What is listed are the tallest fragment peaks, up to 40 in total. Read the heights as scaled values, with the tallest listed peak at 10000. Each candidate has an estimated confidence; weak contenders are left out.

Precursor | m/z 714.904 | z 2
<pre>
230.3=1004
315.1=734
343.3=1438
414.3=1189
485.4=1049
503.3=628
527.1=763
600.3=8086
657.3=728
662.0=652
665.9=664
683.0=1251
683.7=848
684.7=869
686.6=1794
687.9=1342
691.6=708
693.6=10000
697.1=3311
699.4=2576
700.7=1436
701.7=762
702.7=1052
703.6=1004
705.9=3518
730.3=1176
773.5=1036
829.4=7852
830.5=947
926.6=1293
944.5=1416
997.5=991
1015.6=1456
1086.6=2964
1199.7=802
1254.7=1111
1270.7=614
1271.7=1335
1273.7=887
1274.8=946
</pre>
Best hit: [TMT6plex]-LAADVGK[Acetyl]AGAER (very strong)
Modifications: a TMT 6/10/11-plex tag on the N-terminus and acetylation on K7; Calculated monoisotopic mass: 1427.7935 Da; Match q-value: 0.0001; Source protein: ADP/ATP translocase 2 (SLC25A5, P05141); Location: 141-152; Species: Homo sapiens; Measured neutral mass: 1427.793 Da
Peak assignments:
<pre>
230.3=1004 <unassigned>
315.1=734 <a(1)>
343.3=1438 <b(1)>
414.3=1189 <b(2)>
485.4=1049 <b(3)>
503.3=628 <y(5)>
527.1=763 <unassigned>
600.3=8086 <b(4)>
657.3=728 <unassigned>
662.0=652 <unassigned>
665.9=664 <unassigned>
683.0=1251 <unassigned>
683.7=848 <unassigned>
684.7=869 <unassigned>
686.6=1794 <unassigned>
687.9=1342 <unassigned>
691.6=708 <unassigned>
693.6=10000 <unassigned>
697.1=3311 <unassigned>
699.4=2576 <b(5)>
700.7=1436 <unassigned>
701.7=762 <unassigned>
702.7=1052 <unassigned>
703.6=1004 <unassigned>
705.9=3518 <p-H2O^2>
730.3=1176 <y(7)>
773.5=1036 <unassigned>
829.4=7852 <y(8)>
830.5=947 <y(8) M+1>
926.6=1293 <b(7)>
944.5=1416 <y(9)>
997.5=991 <b(8)>
1015.6=1456 <y(10)>
1086.6=2964 <y(11)>
1199.7=802 <unassigned>
1254.7=1111 <b(11)>
1270.7=614 <unassigned>
1271.7=1335 <unassigned>
1273.7=887 <unassigned>
1274.8=946 <unassigned>
</pre>

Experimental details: Sample origin: Homo sapiens. Sample conditions: material: cells; health: high grade serous ovarian cancer; extract: acetyl-lysine peptide enrichment (acetylome); multiplexed conditions: cell line pairs (platinum-sensitive and resistant), carboplatin 8 h, 24 h or vehicle, plus bridge channel. Protease used: trypsin. Fragmentation was carried out by CID, with Orbitrap Fusion as the instrument. MS2 resolution: low (0.5 m/z tolerance).